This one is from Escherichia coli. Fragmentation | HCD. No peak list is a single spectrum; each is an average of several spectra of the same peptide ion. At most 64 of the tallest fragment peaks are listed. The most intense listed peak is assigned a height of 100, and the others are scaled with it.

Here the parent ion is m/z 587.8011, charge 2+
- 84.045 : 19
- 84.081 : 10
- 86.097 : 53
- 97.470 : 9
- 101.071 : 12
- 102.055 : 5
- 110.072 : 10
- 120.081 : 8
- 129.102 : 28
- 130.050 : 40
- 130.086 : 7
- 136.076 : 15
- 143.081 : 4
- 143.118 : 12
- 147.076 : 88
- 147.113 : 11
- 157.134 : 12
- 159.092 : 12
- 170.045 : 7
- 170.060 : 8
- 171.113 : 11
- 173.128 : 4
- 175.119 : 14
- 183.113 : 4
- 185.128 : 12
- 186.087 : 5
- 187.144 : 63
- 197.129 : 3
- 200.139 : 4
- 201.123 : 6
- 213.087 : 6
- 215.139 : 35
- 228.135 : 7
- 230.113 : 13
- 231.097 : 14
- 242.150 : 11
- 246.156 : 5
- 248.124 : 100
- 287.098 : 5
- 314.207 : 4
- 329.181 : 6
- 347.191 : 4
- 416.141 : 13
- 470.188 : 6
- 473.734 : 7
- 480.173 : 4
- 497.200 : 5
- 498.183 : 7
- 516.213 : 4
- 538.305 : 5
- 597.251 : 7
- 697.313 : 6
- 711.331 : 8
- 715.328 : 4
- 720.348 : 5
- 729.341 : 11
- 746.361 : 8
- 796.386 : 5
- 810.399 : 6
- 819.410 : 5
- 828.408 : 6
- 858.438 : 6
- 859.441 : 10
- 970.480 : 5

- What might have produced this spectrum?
  TIVN[Deamidated]GNEVVTQ (90%); alternatively TIVNGN[Deamidated]EVVTQ (5%)
Same sequence; the site is what is uncertain.

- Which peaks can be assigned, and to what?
  147.076: y1; 248.124: y2; 347.191: y3; 746.361: y7; 215.139: b2; 314.207: b3; 729.341: b7; 828.408: b8; 130.050: y1-NH3; 230.113: y2-H2O; 231.097: y2-NH3; 329.181: y3-H2O; 197.129: b2-H2O; 711.331: b7-H2O; 810.399: b8-H2O; 187.144: a2; 173.128: int VT-CO; 183.113: int VT-H2O; 201.123: int VT; 287.098: int N[Deamidated]GN; 416.141: int N[Deamidated]GNE; 84.045: immonium E-H2O; 86.097: immonium L/I; 101.071: immonium Q; 102.055: immonium E